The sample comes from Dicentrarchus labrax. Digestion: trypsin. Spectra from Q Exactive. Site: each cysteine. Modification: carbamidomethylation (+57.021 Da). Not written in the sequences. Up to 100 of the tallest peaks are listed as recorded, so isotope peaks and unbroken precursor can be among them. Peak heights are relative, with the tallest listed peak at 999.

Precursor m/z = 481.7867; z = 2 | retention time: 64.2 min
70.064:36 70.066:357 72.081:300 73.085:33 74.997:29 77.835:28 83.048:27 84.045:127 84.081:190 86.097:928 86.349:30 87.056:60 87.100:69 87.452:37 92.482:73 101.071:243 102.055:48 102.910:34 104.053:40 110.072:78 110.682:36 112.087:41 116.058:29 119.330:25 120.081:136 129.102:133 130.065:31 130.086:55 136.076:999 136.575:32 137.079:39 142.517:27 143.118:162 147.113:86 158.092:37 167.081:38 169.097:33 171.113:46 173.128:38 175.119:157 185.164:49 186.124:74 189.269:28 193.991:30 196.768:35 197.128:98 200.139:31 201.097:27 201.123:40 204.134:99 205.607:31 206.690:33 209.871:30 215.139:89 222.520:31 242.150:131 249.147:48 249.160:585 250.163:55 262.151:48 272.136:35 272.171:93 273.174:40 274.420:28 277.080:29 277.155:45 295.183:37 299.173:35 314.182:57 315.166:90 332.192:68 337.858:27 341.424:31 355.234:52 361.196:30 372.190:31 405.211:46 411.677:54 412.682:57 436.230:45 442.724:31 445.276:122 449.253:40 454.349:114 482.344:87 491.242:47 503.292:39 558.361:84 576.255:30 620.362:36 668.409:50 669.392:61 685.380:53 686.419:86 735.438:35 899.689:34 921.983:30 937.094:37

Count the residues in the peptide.
8 residues in total.

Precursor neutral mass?
961.559 Da, calculated as (m/z − 1.00728) × 2.

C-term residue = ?
Lysine (K).

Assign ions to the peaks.
147.113 y1 +K, 204.134 y2 +G, 332.192 y3 +Q, 445.276 y4 +L, 558.361 y5 +I, 686.419 y6 +Q, 277.155 b2 +YL, 405.211 b3 +Q, 129.102 y1-H2O, 130.086 y1-NH3, 186.124 y2-H2O, 314.182 y3-H2O, 315.166 y3-NH3, 669.392 y6-NH3, 249.160 a2, 242.150 int LQ, 299.173 int LQG, 355.234 int LQI, 84.045 imm Q-NH3, 84.081 imm K-NH3, 86.097 imm L/I, 101.071 imm Q, 136.076 imm Y, 87.100 imm L/I M+1, 137.079 imm Y M+1, 250.163 a2 M+1

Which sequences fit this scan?
YLQILQGK
Assignment confidence: 99%

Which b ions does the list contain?
b2 and b3.

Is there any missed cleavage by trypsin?
No, none.

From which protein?
Leucine rich repeat containing 47 (lrrc47, A0A8C4E8M6), residues 478 to 485.

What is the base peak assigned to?
m/z 136.076 = imm Y; the immonium ion of tyrosine.